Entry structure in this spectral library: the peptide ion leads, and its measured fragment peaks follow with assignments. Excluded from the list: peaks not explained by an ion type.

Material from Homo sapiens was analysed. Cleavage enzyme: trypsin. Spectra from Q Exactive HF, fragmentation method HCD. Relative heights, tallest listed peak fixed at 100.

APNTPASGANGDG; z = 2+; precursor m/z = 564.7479
141.102 | 35 <a2>
169.098 | 31 <b2>
173.056 | 100 <y2-H2O>
191.066 | 79 <y2>
198.087 | 29 <int(ASG-H2O)>
216.098 | 27 <int(ASG)>
230.076 | 18 <y3-H2O>
243.110 | 13 <int(GAN)>
256.131 | 13 <int(PAS)>
283.139 | 13 <b3>
287.098 | 23 <int(NGD)>
295.141 | 20 <int(PNT-H2O)>
313.150 | 45 <int(PNT)>
330.143 | 13 <int(SGAN)>
356.192 | 23 <a4>
362.133 | 16 <y4>
366.178 | 34 <b4-H2O>
384.189 | 93 <b4>
464.217 | 14 <b5-NH3>
498.232 | 17 <int(PASGAN)>
552.271 | 17 <b6>
678.324 | 27 <b8-H2O>
679.313 | 17 <b8-NH3>
696.330 | 30 <b8>
727.298 | 19 <y9-H2O>
749.360 | 20 <b9-H2O>
767.364 | 24 <b9>
881.411 | 16 <b10>
How sure: 99%

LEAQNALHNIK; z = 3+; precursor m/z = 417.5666
101.071 | 19 <immonium Q>
102.055 | 19 <immonium E>
110.072 | 13 <immonium H>
129.102 | 82 <y1-H2O>
130.086 | 19 <y1-NH3>
147.113 | 33 <y1>
215.139 | 100 <a2>
243.134 | 38 <b2>
260.196 | 8 <y2>
314.146 | 8 <int(AQN)>
357.214 | 7 <y3-NH3>
365.191 | 19 <int(LHN)>
374.239 | 30 <y3>
385.184 | 7 <int(AQNA)>
436.230 | 9 <int(NALH)>
460.753 | 32 <y8-NH3^2>
504.781 | 18 <y9^2>
511.301 | 44 <y4>
560.300 | 16 <y10-H2O^2>
624.381 | 24 <y5>
695.422 | 17 <y6>
792.428 | 8 <y7-NH3>
809.462 | 45 <y7>
How sure: 99%

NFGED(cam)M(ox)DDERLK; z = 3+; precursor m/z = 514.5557
102.056 | 8 <immonium E>
120.081 | 91 <immonium F>
129.103 | 43 <y1-H2O>
130.087 | 15 <y1-NH3>
147.113 | 22 <y1>
159.076 | 14 <int(GE-CO)>
187.072 | 10 <int(GE)>
234.124 | 100 <a2>
245.090 | 10 <b2-NH3>
262.119 | 10 <b2>
264.168 | 7 <y4-H2O^2>
273.173 | 16 <y4^2>
330.686 | 13 <y5^2>
359.119 | 16 <int(GED(cam))>
416.296 | 14 <y3>
429.720 | 6 <y7-CH4SO^2>
461.720 | 9 <y7^2>
545.341 | 28 <y4>
547.742 | 30 <y8^2>
603.261 | 22 <y9-H2O^2>
608.775 | 35 <y10-CH4SO^2>
631.773 | 7 <y10-H2O^2>
640.774 | 44 <y10^2>
660.364 | 14 <y5>
714.310 | 7 <y11^2>
757.380 | 6 <y6-H2O>
775.396 | 20 <y6>
858.431 | 8 <y7-CH4SO>
1030.483 | 6 <y8-CH4SO>
How sure: 85%